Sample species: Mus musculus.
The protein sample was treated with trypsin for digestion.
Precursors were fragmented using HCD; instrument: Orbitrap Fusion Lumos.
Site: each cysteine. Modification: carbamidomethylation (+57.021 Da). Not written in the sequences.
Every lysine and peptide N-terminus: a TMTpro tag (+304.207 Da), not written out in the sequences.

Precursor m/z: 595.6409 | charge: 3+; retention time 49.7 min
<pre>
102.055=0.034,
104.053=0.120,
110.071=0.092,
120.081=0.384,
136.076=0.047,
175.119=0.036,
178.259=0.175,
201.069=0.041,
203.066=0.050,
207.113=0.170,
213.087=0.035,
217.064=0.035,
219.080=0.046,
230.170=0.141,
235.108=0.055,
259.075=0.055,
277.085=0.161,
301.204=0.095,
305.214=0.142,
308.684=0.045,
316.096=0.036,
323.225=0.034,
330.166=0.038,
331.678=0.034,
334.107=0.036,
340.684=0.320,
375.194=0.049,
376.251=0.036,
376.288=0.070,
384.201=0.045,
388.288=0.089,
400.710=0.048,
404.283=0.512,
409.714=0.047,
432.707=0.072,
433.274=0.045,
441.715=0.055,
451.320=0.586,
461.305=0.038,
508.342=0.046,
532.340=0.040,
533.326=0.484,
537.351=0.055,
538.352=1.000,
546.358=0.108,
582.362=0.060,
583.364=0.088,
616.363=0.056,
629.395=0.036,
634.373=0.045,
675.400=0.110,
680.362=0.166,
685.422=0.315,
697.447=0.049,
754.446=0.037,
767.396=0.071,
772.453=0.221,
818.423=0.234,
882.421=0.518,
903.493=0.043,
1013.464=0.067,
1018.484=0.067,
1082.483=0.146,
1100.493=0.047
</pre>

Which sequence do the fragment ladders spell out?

A neutral mass of 1783.901 Da follows from the precursor at m/z 595.6409 with charge 3+.

From a start of water plus a proton (19.018), the y ions read from the C-terminal end:
y1 451.320: +432.302 = K(+304.21)
y2 538.352: +87.032 = S
y3 685.422: +147.070 = F
y4 772.453: +87.031 = S
y5 903.493: +131.040 = M
Remaining mass between the last y ion and MH+: 881.42 = residues left unassigned

Here is the b series, read from the N-terminus and starting from a proton (1.007):
b1 404.283: +403.276 = V with the terminal +304.21
b2 533.326: +129.043 = E
b3 680.362: +147.036 = M(+15.99)
b4 767.396: +87.034 = S
b5 882.421: +115.025 = D
b6 1013.464: +131.043 = M
b7 1100.493: +87.029 = S
Taking water and the last b ion from MH+ leaves 666.40 = residues left unassigned

So the match is VEM(ox)SDMSFSK, and its mass works out to 1783.898 Da.

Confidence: 99%
Peak labels:
451.320	y1+
538.352	y2+
685.422	y3+
772.453	y4+
903.493	y5+
404.283	b1+
533.326	b2+
680.362	b3+
767.396	b4+
882.421	b5+
1013.464	b6+
1100.493	b7+
754.446	y4-H2O+
616.363	b3-CH4SO+
818.423	b5-CH4SO+
1082.483	b7-H2O+
376.288	a1+
201.069	internal-MS-H2O
203.066	internal-SD
207.113	internal-SF-CO
219.080	internal-MS
235.108	internal-SF
259.075	internal-EM(ox)-H2O
277.085	internal-EM(ox)
316.096	internal-SDM-H2O
334.107	internal-SDM
102.055	immonium E
104.053	immonium M
120.081	immonium F
305.214	tag ion